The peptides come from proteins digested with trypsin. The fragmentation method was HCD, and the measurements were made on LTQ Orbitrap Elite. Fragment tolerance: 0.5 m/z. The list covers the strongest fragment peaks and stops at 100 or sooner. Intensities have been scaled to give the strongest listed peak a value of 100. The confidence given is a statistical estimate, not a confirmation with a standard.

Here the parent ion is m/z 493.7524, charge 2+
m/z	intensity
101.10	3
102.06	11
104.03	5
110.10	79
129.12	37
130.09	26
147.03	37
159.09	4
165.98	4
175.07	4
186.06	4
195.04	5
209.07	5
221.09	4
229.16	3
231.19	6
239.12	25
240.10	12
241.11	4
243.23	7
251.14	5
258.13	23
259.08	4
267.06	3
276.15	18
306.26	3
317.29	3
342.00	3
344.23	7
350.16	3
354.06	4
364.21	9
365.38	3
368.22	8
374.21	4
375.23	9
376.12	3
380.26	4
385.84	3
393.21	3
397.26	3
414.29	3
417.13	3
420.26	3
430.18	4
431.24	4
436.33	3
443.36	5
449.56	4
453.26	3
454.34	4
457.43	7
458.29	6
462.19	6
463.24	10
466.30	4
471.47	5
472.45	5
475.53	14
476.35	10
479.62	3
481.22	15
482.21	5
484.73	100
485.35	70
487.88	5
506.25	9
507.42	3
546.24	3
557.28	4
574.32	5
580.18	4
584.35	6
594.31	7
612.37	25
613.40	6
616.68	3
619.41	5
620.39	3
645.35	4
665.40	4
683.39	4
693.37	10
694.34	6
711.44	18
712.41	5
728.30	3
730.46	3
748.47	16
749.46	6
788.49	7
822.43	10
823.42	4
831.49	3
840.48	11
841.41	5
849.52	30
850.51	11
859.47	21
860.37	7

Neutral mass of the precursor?
985.490 Da, found by subtracting 1.00728 from the m/z and multiplying the difference by 2.

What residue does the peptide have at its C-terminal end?
Lysine [K].

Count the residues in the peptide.
8 residues in total.

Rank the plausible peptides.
{"HTEIMVEK": "confident, 99%"}

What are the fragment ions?
104.03,imm. M
129.12,y1-H2O+
147.03,y1+
221.09,b2-H2O+
239.12,b2+
258.13,y2-H2O+
276.15,y2+
350.16,b3-H2O+
368.22,b3+
375.23,y3+
376.12,y3+ M+1
463.24,b4-H2O+
481.22,b4+
482.21,b4+ M+1
484.73,parent-H2O++
506.25,y4+
507.42,y4+ M+1
594.31,b5-H2O+
612.37,b5+
613.40,b5+ M+1
619.41,y5+
693.37,b6-H2O+
694.34,b6-H2O+ M+1
711.44,b6+
712.41,b6+ M+1
730.46,y6-H2O+
748.47,y6+
749.46,y6+ M+1
822.43,b7-H2O+
823.42,b7-H2O+ M+1
831.49,y7-H2O+
840.48,b7+
841.41,b7+ M+1
849.52,y7+
850.51,y7+ M+1

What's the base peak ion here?
m/z 484.73 corresponds to parent-H2O++, i.e. the whole peptide after loss of water.

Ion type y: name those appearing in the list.
y1, y2, y3, y4, y5, y6 and y7.

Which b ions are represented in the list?
b2, b3, b4, b5, b6 and b7.

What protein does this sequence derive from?
DNA-directed RNA polymerase subunit alpha (rpoA, B8I808, Ruminiclostridium cellulolyticum), residues 233 to 240.